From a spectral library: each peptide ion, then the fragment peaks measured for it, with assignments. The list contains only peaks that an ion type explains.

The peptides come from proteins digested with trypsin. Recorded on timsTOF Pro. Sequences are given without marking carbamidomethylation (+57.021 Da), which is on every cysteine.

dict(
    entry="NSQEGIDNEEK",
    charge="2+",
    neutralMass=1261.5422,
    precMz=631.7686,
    mz=[330.141,387.184,519.233,522.232,522.728,622.763,623.257,634.260,747.346,804.365,915.395,933.411,1044.448,1061.468],
    intensity=[107,162,368,102,141,85,199,999,129,929,182,902,155,266],
    label=["b3","y3-H2O","y4","y9-H2O++","y9-NH3++","prec-H2O++","prec-NH3++","y5","y6","y7","y8-H2O","y8","y9-NH3","y9"]
)
Reliability: 99%

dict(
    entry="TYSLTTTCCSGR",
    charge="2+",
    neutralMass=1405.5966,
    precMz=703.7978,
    mz=[352.148,639.223,740.279,750.359,841.323,942.369,1055.471,1142.477],
    intensity=[426,466,721,167,999,976,215,594],
    label=["b3","y5","y6","b7-H2O","y7","y8","y9","y10"]
)
Reliability: 99%